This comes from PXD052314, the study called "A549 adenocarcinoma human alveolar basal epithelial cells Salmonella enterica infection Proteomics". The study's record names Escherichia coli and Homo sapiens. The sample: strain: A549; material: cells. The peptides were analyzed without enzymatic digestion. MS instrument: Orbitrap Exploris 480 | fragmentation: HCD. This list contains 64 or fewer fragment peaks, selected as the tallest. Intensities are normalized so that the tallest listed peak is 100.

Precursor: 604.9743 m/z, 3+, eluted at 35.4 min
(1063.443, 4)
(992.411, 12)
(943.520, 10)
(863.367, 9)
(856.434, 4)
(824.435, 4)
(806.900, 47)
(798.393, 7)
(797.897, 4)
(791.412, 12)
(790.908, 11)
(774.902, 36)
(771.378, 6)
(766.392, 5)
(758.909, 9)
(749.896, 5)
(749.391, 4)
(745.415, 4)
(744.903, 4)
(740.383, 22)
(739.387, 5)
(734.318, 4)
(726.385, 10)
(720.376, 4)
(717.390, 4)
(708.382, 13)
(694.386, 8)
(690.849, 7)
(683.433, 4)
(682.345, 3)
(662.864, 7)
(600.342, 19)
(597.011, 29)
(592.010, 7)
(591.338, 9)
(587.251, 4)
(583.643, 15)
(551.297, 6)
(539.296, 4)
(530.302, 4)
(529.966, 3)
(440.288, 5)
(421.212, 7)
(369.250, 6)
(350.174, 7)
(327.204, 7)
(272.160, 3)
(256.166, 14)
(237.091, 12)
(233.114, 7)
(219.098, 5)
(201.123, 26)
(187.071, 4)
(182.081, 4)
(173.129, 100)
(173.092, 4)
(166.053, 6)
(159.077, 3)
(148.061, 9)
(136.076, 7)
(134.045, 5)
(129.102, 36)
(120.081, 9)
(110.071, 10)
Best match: TVAAVFRGRM[Oxidation]SMKEVD (weak, 45%) or TVAAVFRGRMSM[Oxidation]KEVD (weak, 40%)
Localization is not certain.
Measured neutral mass: 1811.901 Da
Assigned peaks, assuming the first: 120.081: Imm-F, 134.045: y1, 173.129: a2, 201.123: b2, 233.114: y2, 272.160: b3, 583.643: p-CH4SO+++, 726.385: b13++, 739.387: y13-CH4SO++, 771.378: y13++, 774.902: y14-CH4SO++, 790.908: b14++, 791.412: b14++ iso1, 797.897: y14-H2O++, 798.393: y14-NH3++, 806.900: y14++, 824.435: y15-CH4SO++, 856.434: y15++